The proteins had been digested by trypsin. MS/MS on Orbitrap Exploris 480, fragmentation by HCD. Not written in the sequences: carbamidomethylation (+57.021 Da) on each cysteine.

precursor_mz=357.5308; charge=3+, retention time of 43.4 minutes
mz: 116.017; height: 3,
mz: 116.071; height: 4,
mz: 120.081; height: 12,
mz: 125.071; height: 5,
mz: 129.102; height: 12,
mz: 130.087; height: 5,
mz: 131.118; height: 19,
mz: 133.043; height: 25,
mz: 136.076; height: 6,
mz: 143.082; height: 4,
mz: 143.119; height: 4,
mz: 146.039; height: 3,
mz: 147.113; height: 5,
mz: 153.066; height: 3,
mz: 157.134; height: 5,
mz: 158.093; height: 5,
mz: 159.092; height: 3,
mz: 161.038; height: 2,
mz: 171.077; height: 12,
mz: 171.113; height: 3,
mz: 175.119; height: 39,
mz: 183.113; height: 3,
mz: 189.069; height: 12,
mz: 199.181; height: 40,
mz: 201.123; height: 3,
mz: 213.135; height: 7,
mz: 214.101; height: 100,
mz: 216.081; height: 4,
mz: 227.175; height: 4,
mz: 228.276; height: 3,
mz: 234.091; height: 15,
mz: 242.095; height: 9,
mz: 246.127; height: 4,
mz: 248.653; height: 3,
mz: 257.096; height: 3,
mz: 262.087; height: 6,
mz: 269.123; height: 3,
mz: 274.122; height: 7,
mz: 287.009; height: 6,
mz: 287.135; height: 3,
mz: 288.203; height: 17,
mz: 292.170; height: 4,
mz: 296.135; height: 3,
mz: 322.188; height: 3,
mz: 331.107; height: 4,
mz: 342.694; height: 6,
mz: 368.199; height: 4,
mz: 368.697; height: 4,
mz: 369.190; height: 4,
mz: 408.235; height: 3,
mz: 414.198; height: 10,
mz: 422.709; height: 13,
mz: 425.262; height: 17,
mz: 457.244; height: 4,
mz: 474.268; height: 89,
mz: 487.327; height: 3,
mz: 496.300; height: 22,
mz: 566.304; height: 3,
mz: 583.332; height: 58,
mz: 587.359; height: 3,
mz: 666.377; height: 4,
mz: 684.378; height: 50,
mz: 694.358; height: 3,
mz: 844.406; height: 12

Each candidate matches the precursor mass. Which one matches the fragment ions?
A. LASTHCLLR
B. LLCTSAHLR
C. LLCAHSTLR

Best fit: B
Matched b and y ion counts: 2 for A, 13 for B and 7 for C.

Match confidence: 99%
Fragment assignments: 133.043 (Imm-C(cam)); 158.093 (y1-NH3+); 175.119 (y1+); 199.181 (a2+); 213.135 (y3++); 227.175 (b2+); 234.091 (int CT-CO); 246.127 (int LC-CO); 248.653 (y4++); 262.087 (int CT); 274.122 (int LC); 288.203 (y2+); 292.170 (y5++); 296.135 (int SAH); 322.188 (int AHL); 342.694 (y6++); 408.235 (y3-NH3+); 414.198 (y7-NH3++); 422.709 (y7++); 425.262 (y3+); 496.300 (y4+); 566.304 (y5-NH3+); 583.332 (y5+); 684.378 (y6+); 844.406 (y7+)